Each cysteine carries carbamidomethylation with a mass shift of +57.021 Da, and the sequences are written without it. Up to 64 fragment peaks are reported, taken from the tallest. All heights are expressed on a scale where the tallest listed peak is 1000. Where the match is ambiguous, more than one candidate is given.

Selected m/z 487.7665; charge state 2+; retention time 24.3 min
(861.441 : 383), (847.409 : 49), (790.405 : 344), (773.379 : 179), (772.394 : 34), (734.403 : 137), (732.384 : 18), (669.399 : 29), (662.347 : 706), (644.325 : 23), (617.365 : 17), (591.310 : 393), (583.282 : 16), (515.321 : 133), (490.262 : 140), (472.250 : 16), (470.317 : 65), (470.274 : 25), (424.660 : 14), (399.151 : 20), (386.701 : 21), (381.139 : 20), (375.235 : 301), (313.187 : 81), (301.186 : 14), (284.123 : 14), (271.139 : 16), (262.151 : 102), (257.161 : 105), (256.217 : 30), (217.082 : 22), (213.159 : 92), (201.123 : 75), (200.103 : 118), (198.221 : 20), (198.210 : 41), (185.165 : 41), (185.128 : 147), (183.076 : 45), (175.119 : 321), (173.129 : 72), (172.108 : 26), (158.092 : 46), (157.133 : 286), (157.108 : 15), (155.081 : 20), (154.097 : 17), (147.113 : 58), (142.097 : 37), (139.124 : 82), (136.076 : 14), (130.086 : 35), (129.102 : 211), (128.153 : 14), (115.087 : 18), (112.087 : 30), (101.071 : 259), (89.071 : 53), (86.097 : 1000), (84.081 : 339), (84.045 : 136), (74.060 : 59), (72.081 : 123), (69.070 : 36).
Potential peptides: {"IAQATDISR": "very high, 99%"}
Modified residues: none
Formula: C40H71N13O15
Monoisotopic mass: 973.5193 Da
Error: -0.8 ppm
Bond coverage: 8 of 8
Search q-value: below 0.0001
Protein match: Dolichyl-diphosphooligosaccharide--protein glycosyltransferase subunit 2 (G4LWX4)
Protein positions: 566-574
Protein's organism: Schistosoma mansoni
Observed mass: 973.518 Da
Residues whose order the peaks leave open: none
Labelled peaks:
| m/z | ion |
|---|---|
| 74.060 | imm. T |
| 84.045 | imm. Q-17 |
| 86.097 | imm. L/I |
| 101.071 | imm. Q |
| 112.087 | imm. R-17 |
| 157.108 | y1-18 |
| 157.133 | a2 |
| 158.092 | y1-17 |
| 172.108 | int(AQ-28) |
| 173.129 | int(IS-28) |
| 175.119 | y1 |
| 185.128 | b2 |
| 200.103 | int(AQ) |
| 201.123 | int(IS) |
| 217.082 | int(TD) |
| 262.151 | y2 |
| 271.139 | int(AQA) |
| 313.187 | b3 |
| 375.235 | y3 |
| 386.701 | y7-18(2+) |
| 472.250 | y4-18 |
| 490.262 | y4 |
| 591.310 | y5 |
| 662.347 | y6 |
| 772.394 | y7-18 |
| 773.379 | y7-17 |
| 790.405 | y7 |
| 861.441 | y8 |

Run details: Source organism: Schistosoma mansoni. Sample conditions: material: esophageal fragment; time: adult, 45 days after mouse infection. The peptides result from digestion with trypsin.